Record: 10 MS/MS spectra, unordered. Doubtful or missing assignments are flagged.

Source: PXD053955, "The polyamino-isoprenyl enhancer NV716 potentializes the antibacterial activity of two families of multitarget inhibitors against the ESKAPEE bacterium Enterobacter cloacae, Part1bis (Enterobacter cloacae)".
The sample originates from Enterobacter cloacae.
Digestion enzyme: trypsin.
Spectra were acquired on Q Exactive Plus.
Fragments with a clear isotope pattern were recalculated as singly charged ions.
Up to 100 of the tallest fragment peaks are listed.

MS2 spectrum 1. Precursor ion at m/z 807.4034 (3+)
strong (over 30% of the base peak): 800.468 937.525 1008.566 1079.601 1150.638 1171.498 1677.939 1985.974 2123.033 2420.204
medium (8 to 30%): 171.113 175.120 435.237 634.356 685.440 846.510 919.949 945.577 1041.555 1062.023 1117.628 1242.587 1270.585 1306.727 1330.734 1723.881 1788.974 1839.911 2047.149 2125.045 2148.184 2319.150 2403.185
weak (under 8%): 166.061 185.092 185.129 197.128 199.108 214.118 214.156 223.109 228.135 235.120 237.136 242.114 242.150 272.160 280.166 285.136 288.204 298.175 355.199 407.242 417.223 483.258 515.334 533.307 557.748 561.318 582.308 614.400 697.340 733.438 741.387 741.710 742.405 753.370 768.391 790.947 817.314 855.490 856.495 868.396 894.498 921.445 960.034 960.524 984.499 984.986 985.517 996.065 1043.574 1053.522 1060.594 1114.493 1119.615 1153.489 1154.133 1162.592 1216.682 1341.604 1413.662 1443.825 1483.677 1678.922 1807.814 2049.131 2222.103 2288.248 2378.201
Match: TPVHFDSTNDGVAAAHDAVNLLR
Estimated confidence: confident
Monoisotopic mass: 2419.1880 Da | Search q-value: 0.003 | Measured neutral mass: 2419.188 Da | Residues the ladder does not order: S7-T8, N9-D10, N20-L21
Fragment matches: [(2420.204, "precursor"), (937.525, "y8"), (2123.033, "y20"), (1150.638, "y11"), (1985.974, "y19"), (1171.498, "b11"), (1008.566, "y9"), (800.468, "y7"), (1079.601, "y10"), (685.440, "y6"), (1306.727, "y13"), (2319.150, "y22"), (1723.881, "y17"), (175.120, "y1"), (435.237, "b4"), (171.113, "a2"), (1062.023, "y20(2+)"), (1242.587, "a12"), (1270.585, "b12"), (919.949, "y18(2+)"), (199.108, "b2"), (1114.493, "b10"), (582.308, "b5"), (1483.677, "b15"), (515.334, "y4"), (242.150, "VAA internal"), (984.986, "y19-NH3(2+)"), (1153.489, "b11-H2O"), (2222.103, "y21"), (288.204, "y2"), (298.175, "b3"), (407.242, "a4"), (280.166, "b3-H2O"), (697.340, "b6"), (614.400, "y5"), (768.391, "y15(2+)"), (285.136, "HF internal"), (557.748, "b10(2+)"), (237.136, "VH internal"), (197.128, "PV internal"), (868.396, "b17(2+)"), (1053.522, "y20-NH3(2+)"), (417.223, "b4-H2O"), (984.499, "y19-H2O(2+)"), (214.118, "VN internal"), (1341.604, "b13"), (228.135, "NL internal")]

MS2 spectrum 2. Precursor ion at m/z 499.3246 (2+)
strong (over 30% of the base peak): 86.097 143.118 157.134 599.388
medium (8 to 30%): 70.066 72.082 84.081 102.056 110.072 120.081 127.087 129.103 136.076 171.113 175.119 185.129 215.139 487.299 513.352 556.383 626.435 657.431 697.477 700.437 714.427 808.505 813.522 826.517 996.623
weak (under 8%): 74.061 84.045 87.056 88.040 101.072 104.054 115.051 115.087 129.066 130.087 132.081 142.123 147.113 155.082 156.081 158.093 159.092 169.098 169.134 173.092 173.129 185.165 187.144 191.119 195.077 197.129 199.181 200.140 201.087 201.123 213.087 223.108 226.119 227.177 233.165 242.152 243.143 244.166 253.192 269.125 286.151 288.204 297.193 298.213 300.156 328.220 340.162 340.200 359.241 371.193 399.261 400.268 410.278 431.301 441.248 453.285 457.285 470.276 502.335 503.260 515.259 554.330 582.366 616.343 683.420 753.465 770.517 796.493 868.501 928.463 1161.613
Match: ALITPAK[Carbamyl]LK
Estimated confidence: probable
Monoisotopic mass: 996.6332 Da | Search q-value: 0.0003 | Measured neutral mass: 996.635 Da | Residues the ladder does not order: A1-L2, K7-L8
Fragment matches: [(86.097, "immonium L/I"), (599.388, "y5"), (157.134, "a2"), (185.129, "b2"), (129.103, "y1-H2O"), (700.437, "y6"), (70.066, "immonium P"), (84.081, "immonium K-NH3"), (813.522, "y7"), (298.213, "b3"), (147.113, "y1"), (582.366, "y5-NH3"), (340.200, "PAK[Carbamyl] internal"), (74.061, "immonium T"), (399.261, "b4"), (502.335, "y4"), (130.087, "y1-NH3"), (441.248, "TPAK[Carbamyl] internal"), (453.285, "PAK[Carbamyl]L internal"), (431.301, "y3"), (796.493, "y7-NH3")]

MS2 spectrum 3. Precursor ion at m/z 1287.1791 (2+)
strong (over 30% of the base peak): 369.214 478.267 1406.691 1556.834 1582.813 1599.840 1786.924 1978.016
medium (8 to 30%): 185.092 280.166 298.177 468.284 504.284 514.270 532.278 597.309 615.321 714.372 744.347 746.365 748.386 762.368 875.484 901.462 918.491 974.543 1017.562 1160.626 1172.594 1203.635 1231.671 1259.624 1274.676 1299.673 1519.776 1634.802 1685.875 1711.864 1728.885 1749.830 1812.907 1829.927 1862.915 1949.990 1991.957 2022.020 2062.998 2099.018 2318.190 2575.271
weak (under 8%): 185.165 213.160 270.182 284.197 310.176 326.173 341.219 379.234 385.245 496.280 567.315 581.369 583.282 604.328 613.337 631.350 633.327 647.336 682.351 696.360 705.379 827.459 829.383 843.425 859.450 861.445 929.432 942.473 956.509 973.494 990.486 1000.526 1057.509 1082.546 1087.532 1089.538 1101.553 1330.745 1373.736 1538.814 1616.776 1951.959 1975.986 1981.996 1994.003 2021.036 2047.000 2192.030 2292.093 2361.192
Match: VIPSIAYTEPEVAWVGLTEK[Carbamyl]EAK
Estimated confidence: possible
Runners-up: VIPSIAYTEPEVAWVGLTEKEAK[Carbamyl] - unlikely
The peaks do not settle the modification site.
Measured neutral mass: 2572.344 Da
Fragment matches, taking the likeliest candidate: [(1599.840, "y14"), (369.214, "PSIA internal"), (1582.813, "y14-NH3"), (280.166, "IPS-H2O internal"), (918.491, "y8"), (1829.927, "y16"), (532.278, "PSIAY internal"), (298.177, "IPS internal"), (1299.673, "b12"), (1203.635, "y10"), (1274.676, "y11"), (1172.594, "y21-NH3(2+)"), (1812.907, "y16-NH3"), (1017.562, "y9"), (901.462, "y8-NH3"), (748.386, "y6"), (1728.885, "y15"), (1711.864, "y15-NH3"), (956.509, "b9-H2O"), (827.459, "b8-H2O"), (1975.986, "y17-NH3"), (581.369, "b6"), (270.182, "VGL internal"), (185.165, "a2"), (633.327, "PSIAYT internal"), (213.160, "b2"), (2047.000, "y18-NH3"), (379.234, "b4-H2O"), (326.173, "PEV internal"), (647.336, "y5"), (1373.736, "y12"), (2361.192, "y21"), (1000.526, "y9-NH3")]

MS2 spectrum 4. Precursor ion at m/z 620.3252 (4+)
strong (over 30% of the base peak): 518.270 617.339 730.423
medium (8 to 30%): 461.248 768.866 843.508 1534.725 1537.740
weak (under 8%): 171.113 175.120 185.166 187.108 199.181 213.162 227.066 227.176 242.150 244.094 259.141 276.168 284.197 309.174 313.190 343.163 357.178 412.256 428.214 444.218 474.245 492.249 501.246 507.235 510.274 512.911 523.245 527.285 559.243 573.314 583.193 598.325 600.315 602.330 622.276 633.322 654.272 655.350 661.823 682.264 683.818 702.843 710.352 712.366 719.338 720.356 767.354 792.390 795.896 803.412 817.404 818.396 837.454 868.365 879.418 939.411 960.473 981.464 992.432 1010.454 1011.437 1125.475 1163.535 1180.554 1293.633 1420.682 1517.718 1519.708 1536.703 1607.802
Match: no confident match
Measured neutral mass: 2477.272 Da

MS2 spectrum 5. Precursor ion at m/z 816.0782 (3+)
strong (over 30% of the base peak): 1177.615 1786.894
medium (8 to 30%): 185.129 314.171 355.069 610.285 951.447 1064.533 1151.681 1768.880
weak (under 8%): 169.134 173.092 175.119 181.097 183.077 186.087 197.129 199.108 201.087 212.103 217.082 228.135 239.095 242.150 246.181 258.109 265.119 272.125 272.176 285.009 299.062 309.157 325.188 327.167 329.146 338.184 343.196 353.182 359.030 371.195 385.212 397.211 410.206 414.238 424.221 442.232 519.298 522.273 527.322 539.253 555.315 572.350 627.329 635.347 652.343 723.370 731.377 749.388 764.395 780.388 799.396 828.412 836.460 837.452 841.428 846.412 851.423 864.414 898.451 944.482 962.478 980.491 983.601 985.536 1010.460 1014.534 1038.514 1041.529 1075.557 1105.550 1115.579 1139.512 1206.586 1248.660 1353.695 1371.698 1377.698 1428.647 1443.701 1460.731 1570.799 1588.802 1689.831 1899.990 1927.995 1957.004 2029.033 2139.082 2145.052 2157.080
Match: LAEAGIPTQM[Carbamidomethyl]EALLSDTEC[Carbamidomethyl]LVK
Estimated confidence: likely
Measured neutral mass: 2445.213 Da
Fragment matches: [(1177.615, "y10"), (185.129, "b2"), (951.447, "y8"), (1064.533, "y9"), (314.171, "b3"), (749.388, "y6"), (442.232, "b5"), (258.109, "EAG internal"), (414.238, "a5"), (329.146, "AEAG internal"), (272.125, "AEA internal"), (527.322, "a6"), (1377.698, "y12"), (519.298, "y4"), (1248.660, "y11"), (327.167, "PTQ internal"), (309.157, "PTQ-H2O internal"), (385.212, "b4"), (242.150, "AGI internal"), (246.181, "y2"), (371.195, "EAGI internal"), (864.414, "y7"), (424.221, "b5-H2O"), (731.377, "y6-H2O"), (555.315, "b6"), (846.412, "y7-H2O")]

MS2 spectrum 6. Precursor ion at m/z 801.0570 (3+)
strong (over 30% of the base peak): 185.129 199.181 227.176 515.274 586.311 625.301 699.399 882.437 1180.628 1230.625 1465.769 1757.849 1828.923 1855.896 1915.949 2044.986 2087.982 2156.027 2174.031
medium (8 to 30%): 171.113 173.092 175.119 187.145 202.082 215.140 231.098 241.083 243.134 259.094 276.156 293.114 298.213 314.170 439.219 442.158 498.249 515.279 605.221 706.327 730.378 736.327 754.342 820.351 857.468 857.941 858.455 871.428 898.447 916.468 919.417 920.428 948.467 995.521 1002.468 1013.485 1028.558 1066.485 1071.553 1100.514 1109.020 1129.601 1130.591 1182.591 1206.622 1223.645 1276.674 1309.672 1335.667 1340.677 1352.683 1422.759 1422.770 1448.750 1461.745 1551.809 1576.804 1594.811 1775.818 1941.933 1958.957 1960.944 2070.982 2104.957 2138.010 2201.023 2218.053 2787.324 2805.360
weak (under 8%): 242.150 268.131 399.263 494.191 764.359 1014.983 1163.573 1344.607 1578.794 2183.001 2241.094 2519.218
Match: no reliable match
Measured neutral mass: 2400.149 Da

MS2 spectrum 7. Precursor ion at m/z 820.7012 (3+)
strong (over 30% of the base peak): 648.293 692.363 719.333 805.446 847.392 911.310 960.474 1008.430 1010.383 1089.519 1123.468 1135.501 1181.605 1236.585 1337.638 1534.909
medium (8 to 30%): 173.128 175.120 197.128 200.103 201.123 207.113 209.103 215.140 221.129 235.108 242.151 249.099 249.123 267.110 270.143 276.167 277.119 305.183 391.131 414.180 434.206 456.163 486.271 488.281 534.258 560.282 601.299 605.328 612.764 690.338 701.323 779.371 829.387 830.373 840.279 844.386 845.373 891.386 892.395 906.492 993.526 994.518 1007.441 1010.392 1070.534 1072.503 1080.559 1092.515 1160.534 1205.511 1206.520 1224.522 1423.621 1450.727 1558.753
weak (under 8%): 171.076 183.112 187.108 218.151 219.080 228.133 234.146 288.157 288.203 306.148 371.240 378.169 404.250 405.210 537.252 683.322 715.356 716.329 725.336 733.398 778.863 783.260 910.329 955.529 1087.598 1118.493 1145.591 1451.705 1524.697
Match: AHNDDDN[Deamidated]GAVLTFELQANEETR
Estimated confidence: probable
Runners-up: AHN[Deamidated]DDDNGAVLTFELQANEETR - unlikely
The peaks do not settle the modification site.
Monoisotopic mass: 2459.0837 Da | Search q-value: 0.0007 | Organism: Enterobacter cloacae | Measured neutral mass: 2459.082 Da | Residues the ladder does not order: A1-H2, N3-N7
Fragment matches, taking the likeliest candidate: [(1010.383, "b10"), (719.333, "y6"), (960.474, "y8"), (911.310, "b9"), (847.392, "y7"), (1089.519, "y9"), (648.293, "y5"), (1236.585, "y10"), (1337.638, "y11"), (1123.468, "b11"), (1072.503, "y9-NH3"), (175.120, "y1"), (276.167, "y2"), (830.373, "y7-NH3"), (1206.520, "b12-H2O"), (209.103, "b2"), (277.119, "FE internal"), (221.129, "TF-CO internal"), (249.123, "TF internal"), (242.151, "LQ internal"), (197.128, "LT-H2O internal"), (215.140, "LT internal"), (1224.522, "b12"), (840.279, "b8"), (1450.727, "y12"), (200.103, "QA internal"), (456.163, "b9(2+)"), (534.258, "y4"), (612.764, "b12(2+)"), (701.323, "y6-H2O"), (829.387, "y7-H2O"), (378.169, "TFE internal"), (405.210, "y3"), (228.133, "GAV internal"), (783.260, "b7")]

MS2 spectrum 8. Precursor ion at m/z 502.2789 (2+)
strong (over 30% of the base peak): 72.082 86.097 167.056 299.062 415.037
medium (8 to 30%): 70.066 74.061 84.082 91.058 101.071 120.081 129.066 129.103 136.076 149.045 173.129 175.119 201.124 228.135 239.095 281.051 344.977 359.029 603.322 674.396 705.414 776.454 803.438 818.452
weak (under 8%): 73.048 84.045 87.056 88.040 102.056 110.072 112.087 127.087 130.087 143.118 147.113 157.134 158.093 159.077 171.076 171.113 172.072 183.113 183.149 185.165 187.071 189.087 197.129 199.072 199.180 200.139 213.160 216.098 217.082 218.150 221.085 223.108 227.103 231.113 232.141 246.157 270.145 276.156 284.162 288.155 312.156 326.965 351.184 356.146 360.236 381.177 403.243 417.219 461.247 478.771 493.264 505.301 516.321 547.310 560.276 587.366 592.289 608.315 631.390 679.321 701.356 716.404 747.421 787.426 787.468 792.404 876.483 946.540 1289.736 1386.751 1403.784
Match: ESLSALK[Carbamyl]GR
Estimated confidence: likely
Measured neutral mass: 1002.543 Da
Fragment matches: [(86.097, "immonium L/I"), (175.119, "y1"), (674.396, "y6"), (84.045, "immonium E-H2O"), (102.056, "a1"), (516.321, "y4"), (587.366, "y5"), (199.072, "b2-H2O"), (403.243, "y3"), (217.082, "b2"), (189.087, "a2"), (787.468, "y7"), (158.093, "y1-NH3"), (232.141, "y2"), (312.156, "b3-H2O"), (112.087, "immonium R-NH3")]

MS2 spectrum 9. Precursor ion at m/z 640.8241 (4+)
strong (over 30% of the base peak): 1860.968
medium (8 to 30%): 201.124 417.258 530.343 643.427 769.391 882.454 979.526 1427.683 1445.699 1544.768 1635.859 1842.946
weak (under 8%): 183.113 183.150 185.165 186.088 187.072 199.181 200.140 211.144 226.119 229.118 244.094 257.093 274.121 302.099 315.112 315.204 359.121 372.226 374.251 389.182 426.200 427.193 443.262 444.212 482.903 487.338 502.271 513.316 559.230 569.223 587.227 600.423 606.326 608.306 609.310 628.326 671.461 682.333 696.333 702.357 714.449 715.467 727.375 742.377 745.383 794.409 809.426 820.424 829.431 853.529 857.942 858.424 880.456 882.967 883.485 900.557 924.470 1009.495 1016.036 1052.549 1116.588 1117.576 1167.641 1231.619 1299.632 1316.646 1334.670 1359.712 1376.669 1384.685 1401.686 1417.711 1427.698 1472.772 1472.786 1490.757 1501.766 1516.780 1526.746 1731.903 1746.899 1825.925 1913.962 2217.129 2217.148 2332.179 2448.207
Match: LDN[Deamidated]GEGLPQYIKDHPIYYAGPAK
Estimated confidence: probable
Monoisotopic mass: 2559.2646 Da | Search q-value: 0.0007 | Measured neutral mass: 2559.267 Da | Residues the ladder does not order: L1-D2, G4-E5, P8-Q9, P15-I16, P21-K23
Fragment matches: [(1860.968, "y16"), (979.526, "y9"), (1635.859, "y14"), (769.391, "y7"), (1842.946, "y16-H2O"), (201.124, "a2"), (1427.683, "b13-NH3"), (229.118, "b2"), (1359.712, "y12"), (226.119, "PQ internal"), (359.121, "N[Deamidated]GEG internal"), (1016.036, "y18(2+)"), (372.226, "y4"), (1472.786, "y13"), (389.182, "PQY internal"), (443.262, "y5"), (183.150, "LP-CO internal"), (606.326, "y6"), (809.426, "y14-H2O(2+)"), (315.204, "y3"), (1116.588, "y10"), (2332.179, "y21"), (2217.129, "y20"), (502.271, "LPQY internal"), (244.094, "GEG internal"), (1746.899, "y15-NH3"), (187.072, "GE internal"), (1231.619, "y11"), (608.306, "PIYYA internal"), (200.140, "y2-H2O"), (587.227, "b6"), (569.223, "b6-H2O"), (302.099, "N[Deamidated]GE internal"), (211.144, "LP internal")]

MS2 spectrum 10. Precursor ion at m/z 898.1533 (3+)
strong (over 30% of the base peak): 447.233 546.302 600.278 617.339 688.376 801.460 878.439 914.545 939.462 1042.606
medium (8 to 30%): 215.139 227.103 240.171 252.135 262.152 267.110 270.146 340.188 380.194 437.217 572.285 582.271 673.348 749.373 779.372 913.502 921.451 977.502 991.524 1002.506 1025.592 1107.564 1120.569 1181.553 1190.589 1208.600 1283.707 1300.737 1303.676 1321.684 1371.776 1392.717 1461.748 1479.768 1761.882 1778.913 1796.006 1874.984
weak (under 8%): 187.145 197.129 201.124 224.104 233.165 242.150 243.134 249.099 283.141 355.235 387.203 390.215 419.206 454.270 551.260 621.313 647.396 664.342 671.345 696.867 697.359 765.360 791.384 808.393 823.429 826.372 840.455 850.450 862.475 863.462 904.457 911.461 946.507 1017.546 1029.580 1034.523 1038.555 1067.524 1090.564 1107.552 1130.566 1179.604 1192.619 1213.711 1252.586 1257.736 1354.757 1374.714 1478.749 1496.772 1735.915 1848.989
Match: EHLGYPELPATIASK[Carbamyl]QLLAAVGQSR
Estimated confidence: probable
Monoisotopic mass: 2691.4344 Da | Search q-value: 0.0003 | Measured neutral mass: 2691.438 Da | Residues the ladder does not order: E1-H2, P6-E7, P9-A10, S24-R25
Fragment matches: [(801.460, "y8"), (688.376, "y7"), (617.339, "y6"), (939.462, "b8"), (914.545, "y9"), (447.233, "y4"), (1042.606, "y10"), (546.302, "y5"), (600.278, "b5"), (1190.589, "b11-H2O"), (1208.600, "b11"), (1392.717, "b13"), (1303.676, "b12-H2O"), (1321.684, "b12"), (921.451, "b8-H2O"), (1300.737, "y12"), (1461.748, "b14-H2O"), (252.135, "PAT-H2O internal"), (1778.913, "b16"), (380.194, "b3"), (1874.984, "b17-NH3"), (1761.882, "b16-NH3"), (267.110, "b2"), (1283.707, "y12-NH3"), (340.188, "PEL internal"), (582.271, "b5-H2O"), (572.285, "a5"), (270.146, "PAT internal"), (437.217, "b4"), (262.152, "y2"), (215.139, "TI internal"), (1371.776, "y13"), (227.103, "PE internal"), (826.372, "b7"), (1107.552, "b10"), (946.507, "b17(2+)"), (390.215, "y3"), (387.203, "SK[Carbamyl]Q internal"), (242.150, "QL internal"), (1374.714, "b13-H2O"), (1213.711, "y11"), (249.099, "b2-H2O"), (197.129, "TI-H2O internal"), (419.206, "b4-H2O"), (911.461, "a8"), (1354.757, "y13-NH3"), (355.235, "QLL internal"), (454.270, "PATIA internal"), (1038.555, "b19(2+)"), (696.867, "b13(2+)"), (187.145, "TI-CO internal"), (671.345, "y7-NH3"), (243.134, "EL internal")]